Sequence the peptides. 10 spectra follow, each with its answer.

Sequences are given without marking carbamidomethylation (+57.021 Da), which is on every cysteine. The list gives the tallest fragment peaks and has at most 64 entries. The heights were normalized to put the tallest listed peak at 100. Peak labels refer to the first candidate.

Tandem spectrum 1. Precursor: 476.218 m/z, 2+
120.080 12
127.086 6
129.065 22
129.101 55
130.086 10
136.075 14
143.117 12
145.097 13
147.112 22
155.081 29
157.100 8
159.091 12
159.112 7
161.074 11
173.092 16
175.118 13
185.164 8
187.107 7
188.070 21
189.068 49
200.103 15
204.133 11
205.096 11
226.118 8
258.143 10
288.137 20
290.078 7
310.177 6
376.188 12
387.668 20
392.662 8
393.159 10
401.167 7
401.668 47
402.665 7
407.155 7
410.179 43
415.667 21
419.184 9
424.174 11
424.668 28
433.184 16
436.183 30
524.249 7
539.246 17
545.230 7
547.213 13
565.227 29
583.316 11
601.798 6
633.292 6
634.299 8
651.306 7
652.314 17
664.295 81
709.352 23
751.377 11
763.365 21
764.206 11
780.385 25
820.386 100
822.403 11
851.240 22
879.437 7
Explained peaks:
y1-H2O	129.101
y1-NH3	130.086
y1	147.112
a2	161.074
b2	189.068
y2-H2O	258.143
b3	288.137
y3	436.183
y4-H2O	547.213
y4	565.227
y5	664.295
y6	763.365
y7	820.386
Candidate peptides:
1) MGVVECEK (almost certain)
Elemental formula: C38H66N10O14S2 | Calculated monoisotopic mass: 950.4201 Da | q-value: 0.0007 | Observed mass: 950.421 Da

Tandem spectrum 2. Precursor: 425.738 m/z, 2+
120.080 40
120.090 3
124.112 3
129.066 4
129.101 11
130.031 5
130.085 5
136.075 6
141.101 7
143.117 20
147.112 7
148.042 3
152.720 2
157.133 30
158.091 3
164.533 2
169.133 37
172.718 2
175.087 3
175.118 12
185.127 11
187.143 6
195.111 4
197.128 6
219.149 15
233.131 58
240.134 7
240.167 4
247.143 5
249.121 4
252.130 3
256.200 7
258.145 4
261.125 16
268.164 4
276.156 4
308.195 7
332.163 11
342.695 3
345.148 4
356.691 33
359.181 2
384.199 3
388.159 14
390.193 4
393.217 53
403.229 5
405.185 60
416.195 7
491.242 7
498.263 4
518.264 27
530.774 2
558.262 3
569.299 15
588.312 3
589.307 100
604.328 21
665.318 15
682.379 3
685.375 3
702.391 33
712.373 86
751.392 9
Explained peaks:
immonium F	120.080
y1-H2O	129.101
y1-NH3	130.085
y1	147.112
a2	219.149
b2	247.143
y2-H2O	258.145
y2	276.156
y3	390.193
y4	491.242
y5	604.328
y6	751.392
Candidate peptides:
1) VFLTNEK (highly likely)
Elemental formula: C39H63N9O12 | Calculated monoisotopic mass: 849.4596 Da | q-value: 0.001 | Observed mass: 849.461 Da

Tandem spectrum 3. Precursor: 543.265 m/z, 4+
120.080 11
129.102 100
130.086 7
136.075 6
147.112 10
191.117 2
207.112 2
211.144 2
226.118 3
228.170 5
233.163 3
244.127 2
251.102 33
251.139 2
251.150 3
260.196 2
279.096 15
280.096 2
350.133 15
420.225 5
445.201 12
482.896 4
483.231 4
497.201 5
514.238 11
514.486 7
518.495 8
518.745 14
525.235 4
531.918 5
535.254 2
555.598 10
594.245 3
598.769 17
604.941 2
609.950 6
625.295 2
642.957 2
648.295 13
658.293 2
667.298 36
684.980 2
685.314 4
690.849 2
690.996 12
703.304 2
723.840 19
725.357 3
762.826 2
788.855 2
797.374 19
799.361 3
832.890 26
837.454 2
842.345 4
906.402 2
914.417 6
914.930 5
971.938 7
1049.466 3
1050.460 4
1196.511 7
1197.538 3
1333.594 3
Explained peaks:
immonium F	120.080
y1-H2O	129.102
y1-NH3	130.086
immonium Y	136.075
y1	147.112
b2-NH3	211.144
b2	228.170
int(KD)	244.127
int(DY-CO)	251.102
int(IH)	251.150
y2	260.196
int(DY)	279.096
int(DYA)	350.133
y3	420.225
y10+++	445.201
y11+++	482.896
y11+++ isotope	483.231
int(DYAF)	497.201
y16++++	518.495
y16++++ isotope	518.745
y8++	525.235
y12+++	531.918
y4	535.254
y13+++	555.598
y9++	598.769
y14+++	609.950
y15+++	648.295
y10-H2O++	658.293
y10++	667.298
y16+++	690.996
y11++	723.840
y12-NH3++	788.855
y12++	797.374
y13++	832.890
b7	837.454
y14++	914.417
y15++	971.938
y8	1049.466
y8 isotope	1050.460
y10	1333.594
Candidate peptides:
1) VKDYAFIHFNERDDCLK (almost certain)
Elemental formula: C97H144N26O29S | Calculated monoisotopic mass: 2169.0313 Da | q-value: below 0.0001 | Observed mass: 2169.031 Da

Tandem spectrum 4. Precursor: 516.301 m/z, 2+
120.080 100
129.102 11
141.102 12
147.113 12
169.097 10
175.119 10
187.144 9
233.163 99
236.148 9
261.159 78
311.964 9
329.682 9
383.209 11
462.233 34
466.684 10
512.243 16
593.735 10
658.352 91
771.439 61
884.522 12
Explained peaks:
immonium F	120.080
y1-H2O	129.102
y1	147.113
a2	233.163
b2	261.159
y5++	329.682
int(PVW)	383.209
y3	462.233
y5	658.352
y6	771.439
y7	884.522
Candidate peptides:
1) FLLPVWEK (almost certain)
Elemental formula: C53H78N10O11 | Calculated monoisotopic mass: 1030.5852 Da | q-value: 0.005 | Observed mass: 1030.587 Da

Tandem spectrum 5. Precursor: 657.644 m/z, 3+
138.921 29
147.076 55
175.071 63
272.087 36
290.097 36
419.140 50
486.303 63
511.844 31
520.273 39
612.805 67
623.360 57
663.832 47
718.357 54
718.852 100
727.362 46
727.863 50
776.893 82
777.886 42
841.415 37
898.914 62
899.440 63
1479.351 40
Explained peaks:
a2	147.076
b2	175.071
b3-H2O	272.087
b3	290.097
b4	419.140
y4	486.303
y10++	612.805
y5	623.360
y12-H2O++	718.357
y12-NH3++	718.852
y12++	727.362
y12++ isotope	727.863
y13++	776.893
y14++	841.415
b16++	898.914
Candidate peptides:
1) SSDEVQTWGDKDHPITR (almost certain)
Elemental formula: C83H127N25O31 | Calculated monoisotopic mass: 1969.9130 Da | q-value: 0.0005 | Observed mass: 1969.910 Da

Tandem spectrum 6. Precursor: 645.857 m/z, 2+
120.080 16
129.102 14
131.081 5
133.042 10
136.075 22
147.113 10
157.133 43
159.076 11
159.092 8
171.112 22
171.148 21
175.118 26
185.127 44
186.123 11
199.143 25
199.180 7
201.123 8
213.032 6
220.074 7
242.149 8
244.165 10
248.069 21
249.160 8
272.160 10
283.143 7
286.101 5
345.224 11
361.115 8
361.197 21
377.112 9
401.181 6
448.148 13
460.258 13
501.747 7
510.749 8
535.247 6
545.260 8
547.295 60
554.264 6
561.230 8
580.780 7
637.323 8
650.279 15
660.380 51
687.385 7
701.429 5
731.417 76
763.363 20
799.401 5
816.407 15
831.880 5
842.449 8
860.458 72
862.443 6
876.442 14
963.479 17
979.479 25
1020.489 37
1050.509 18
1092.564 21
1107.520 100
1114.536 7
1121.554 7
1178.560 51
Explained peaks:
immonium Y	136.075
a2	171.148
y1	175.118
b2	199.143
y3	345.224
y4	460.258
y6	687.385
y7-NH3	799.401
y7	816.407
y8	979.479
y9	1092.564
Candidate peptides:
1) VVIYENIDGLR (almost certain)
Elemental formula: C58H95N15O18 | Calculated monoisotopic mass: 1289.6980 Da | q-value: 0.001 | Observed mass: 1289.699 Da

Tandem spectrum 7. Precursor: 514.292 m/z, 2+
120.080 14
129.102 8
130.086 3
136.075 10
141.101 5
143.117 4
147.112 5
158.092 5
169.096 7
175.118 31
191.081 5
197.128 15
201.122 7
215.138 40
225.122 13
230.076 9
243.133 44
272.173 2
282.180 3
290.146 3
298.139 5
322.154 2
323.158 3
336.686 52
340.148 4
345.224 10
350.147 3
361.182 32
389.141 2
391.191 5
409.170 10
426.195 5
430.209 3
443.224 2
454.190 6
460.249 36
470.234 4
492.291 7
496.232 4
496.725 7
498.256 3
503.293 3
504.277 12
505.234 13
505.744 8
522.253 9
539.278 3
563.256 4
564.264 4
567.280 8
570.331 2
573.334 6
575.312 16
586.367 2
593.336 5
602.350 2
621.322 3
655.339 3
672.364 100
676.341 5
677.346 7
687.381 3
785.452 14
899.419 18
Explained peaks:
int(PA-CO)	141.101
y1-NH3	158.092
int(PA)	169.096
y1	175.118
a2	215.138
b2-H2O	225.122
b2	243.133
int(LPA)	282.180
y2	290.146
y6++	336.686
y3	391.191
int(PALTD)	498.256
y4	504.277
y5	575.312
y6-NH3	655.339
y6	672.364
y7	785.452
Candidate peptides:
1) ELLPALTDR (almost certain)
Elemental formula: C45H78N12O15 | Calculated monoisotopic mass: 1026.5710 Da | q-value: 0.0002 | Observed mass: 1026.569 Da

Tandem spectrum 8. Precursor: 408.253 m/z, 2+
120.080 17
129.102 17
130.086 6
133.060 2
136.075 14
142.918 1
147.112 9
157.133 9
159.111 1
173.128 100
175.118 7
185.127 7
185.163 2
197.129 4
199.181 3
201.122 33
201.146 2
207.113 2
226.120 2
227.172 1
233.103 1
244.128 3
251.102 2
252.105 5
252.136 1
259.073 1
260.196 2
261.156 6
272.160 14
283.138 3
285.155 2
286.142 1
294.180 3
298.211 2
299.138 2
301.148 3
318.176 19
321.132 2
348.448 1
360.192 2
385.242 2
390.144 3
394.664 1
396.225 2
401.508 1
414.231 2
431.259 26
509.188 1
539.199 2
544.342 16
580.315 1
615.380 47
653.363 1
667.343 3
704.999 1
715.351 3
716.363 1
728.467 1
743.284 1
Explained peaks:
y1-H2O	129.102
y1-NH3	130.086
y1	147.112
int(LA-CO)	157.133
a2	173.128
int(LA)	185.127
int(II-CO)	199.181
b2	201.122
int(II)	227.172
y2-NH3	244.128
y2	261.156
b3	272.160
int(IGN)	285.155
int(LAI)	298.211
y3-NH3	301.148
y3	318.176
b4	385.242
y4-NH3	414.231
y4	431.259
y5	544.342
y6	615.380
y7	728.467
Candidate peptides:
1) SLAIIGNK (almost certain)
Elemental formula: C36H66N10O11 | Calculated monoisotopic mass: 814.4913 Da | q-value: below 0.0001 | Observed mass: 814.491 Da

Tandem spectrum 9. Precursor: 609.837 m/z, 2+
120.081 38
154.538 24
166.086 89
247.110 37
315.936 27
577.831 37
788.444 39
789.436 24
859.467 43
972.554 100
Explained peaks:
b2	247.110
y6	788.444
y7	859.467
y8	972.554
Candidate peptides:
1) VM[Oxidation]LAQWIVSR (highly likely)
Elemental formula: C55H91N15O14S | Calculated monoisotopic mass: 1217.6591 Da | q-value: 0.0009 | Observed mass: 1217.659 Da

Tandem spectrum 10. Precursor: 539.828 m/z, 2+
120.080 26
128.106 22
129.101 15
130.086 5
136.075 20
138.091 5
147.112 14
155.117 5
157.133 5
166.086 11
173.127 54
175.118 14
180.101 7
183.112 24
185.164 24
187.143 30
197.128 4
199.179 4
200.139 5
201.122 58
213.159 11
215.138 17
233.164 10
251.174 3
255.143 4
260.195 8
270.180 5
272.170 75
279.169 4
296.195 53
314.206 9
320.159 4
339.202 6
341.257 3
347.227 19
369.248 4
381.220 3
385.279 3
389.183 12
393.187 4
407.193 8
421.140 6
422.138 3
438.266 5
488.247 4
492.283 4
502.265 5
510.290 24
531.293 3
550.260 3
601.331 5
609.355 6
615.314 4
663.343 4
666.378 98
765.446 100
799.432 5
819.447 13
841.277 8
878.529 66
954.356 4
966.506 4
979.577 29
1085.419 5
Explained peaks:
y1-H2O	129.101
y1-NH3	130.086
immonium Y	136.075
y1	147.112
a2	173.127
b2-H2O	183.112
int(IV-CO)	185.164
int(TI-CO)	187.143
int(TI-H2O)	197.128
b2	201.122
int(IV)	213.159
int(TI)	215.138
y2	260.195
int(IVG)	270.180
b3-H2O	296.195
b3	314.206
int(GVY)	320.159
y3	347.227
int(IVGV)	369.248
int(GVYS)	407.193
y4-H2O	492.283
y4	510.290
y5	609.355
y6	666.378
y7	765.446
y8	878.529
y9	979.577
Candidate peptides:
1) VTIVGVYSIK (almost certain)
Elemental formula: C51H87N11O14 | Calculated monoisotopic mass: 1077.6434 Da | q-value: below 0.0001 | Observed mass: 1077.641 Da

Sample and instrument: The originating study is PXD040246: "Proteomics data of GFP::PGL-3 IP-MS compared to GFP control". The sample analysed here came from Caenorhabditis elegans. Recorded for this sample: material: embryos; treatment: heat stress (26 °C); extract: GFP-Trap immunoprecipitation. The peptides come from proteins digested with trypsin. Fragmentation was carried out by HCD, with Orbitrap Exploris 480 as the instrument.